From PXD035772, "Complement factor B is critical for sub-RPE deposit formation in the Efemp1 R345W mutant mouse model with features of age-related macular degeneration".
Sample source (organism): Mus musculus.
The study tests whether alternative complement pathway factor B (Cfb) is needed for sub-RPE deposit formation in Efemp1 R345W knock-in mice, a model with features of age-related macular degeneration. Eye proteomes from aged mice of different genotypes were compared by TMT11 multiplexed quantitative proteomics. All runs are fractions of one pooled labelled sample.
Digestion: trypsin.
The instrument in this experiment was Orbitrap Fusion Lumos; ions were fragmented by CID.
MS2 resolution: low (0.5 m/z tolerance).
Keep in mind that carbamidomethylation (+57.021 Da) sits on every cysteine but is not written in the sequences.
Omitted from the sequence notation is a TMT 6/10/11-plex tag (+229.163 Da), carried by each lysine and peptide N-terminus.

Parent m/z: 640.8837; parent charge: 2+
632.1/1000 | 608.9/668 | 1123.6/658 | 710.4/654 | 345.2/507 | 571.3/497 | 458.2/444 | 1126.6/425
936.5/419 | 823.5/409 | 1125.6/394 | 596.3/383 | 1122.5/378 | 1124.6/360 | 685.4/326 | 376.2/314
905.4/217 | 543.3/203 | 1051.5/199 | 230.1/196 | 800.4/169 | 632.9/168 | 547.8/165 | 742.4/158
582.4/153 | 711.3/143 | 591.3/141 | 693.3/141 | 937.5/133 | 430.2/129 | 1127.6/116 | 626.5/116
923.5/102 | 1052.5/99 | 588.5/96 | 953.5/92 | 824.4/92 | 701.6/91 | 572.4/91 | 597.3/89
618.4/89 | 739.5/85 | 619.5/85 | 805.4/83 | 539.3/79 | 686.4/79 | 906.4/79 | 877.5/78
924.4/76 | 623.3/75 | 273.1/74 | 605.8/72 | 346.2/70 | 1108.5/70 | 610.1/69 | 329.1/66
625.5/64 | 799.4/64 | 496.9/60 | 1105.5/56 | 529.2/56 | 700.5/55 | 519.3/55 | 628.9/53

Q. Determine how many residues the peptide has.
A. Length: 7 residues.

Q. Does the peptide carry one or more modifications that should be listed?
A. No, nothing to report.

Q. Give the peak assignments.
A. 376.2 [y1 +K], 539.3 [y2 +Y], 596.3 [y3 +G], 710.4 [y4 +N], 823.5 [y5 +L], 936.5 [y6 +L], 345.2 [b1 +D], 458.2 [b2 +L], 571.3 [b3 +L], 685.4 [b4 +N], 742.4 [b5 +G], 905.4 [b6 +Y], 693.3 [y4-17], 805.4 [y5-18], 430.2 [a2], 543.3 [a3], 877.5 [a6], 632.1 [precursor-18^2], 572.4 [b3 M+1], 597.3 [y3 M+1], 686.4 [b4 M+1], 711.3 [y4 M+1], 824.4 [y5 M+1], 906.4 [b6 M+1], 937.5 [y6 M+1]

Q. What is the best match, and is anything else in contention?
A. DLLNGYK (confidence 99%)

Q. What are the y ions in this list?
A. y1, y2, y3, y4, y5 and y6.

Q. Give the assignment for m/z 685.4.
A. At m/z 685.4: b4, corresponding to the first 4 residues (DLLN), charge 1+.

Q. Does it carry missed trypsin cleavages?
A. Missed cleavages: none.

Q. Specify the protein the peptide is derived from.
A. BBSome complex member BBS2 (Bbs2, Q9CWF6), residues 653 to 659.